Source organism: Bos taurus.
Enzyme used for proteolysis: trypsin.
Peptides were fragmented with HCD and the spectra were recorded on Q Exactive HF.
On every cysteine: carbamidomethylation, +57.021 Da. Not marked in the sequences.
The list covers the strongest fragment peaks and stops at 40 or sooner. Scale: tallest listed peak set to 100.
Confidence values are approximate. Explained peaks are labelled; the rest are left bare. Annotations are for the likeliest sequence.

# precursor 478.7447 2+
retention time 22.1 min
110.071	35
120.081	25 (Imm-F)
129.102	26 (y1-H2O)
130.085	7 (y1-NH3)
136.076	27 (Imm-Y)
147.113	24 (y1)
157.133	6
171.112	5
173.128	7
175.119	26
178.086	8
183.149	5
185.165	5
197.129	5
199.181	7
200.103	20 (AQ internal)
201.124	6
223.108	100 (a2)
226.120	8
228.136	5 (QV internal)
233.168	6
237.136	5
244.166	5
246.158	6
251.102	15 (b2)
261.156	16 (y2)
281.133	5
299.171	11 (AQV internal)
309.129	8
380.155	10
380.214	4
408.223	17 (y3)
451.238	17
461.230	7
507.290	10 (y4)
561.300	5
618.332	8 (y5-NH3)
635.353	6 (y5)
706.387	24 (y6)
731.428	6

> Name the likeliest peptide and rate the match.
1. SYAQVFNK	0.99

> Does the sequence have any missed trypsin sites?
The peptide contains none.

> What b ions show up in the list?
b2.

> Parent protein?
eIF5-mimic protein 1 (BZW2, A0AAA9RSW0), residues 204 to 211; it is shared, with other genes numbering 1.

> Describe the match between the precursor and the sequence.
Theory gives m/z 478.7454; the error is then -1.6 ppm.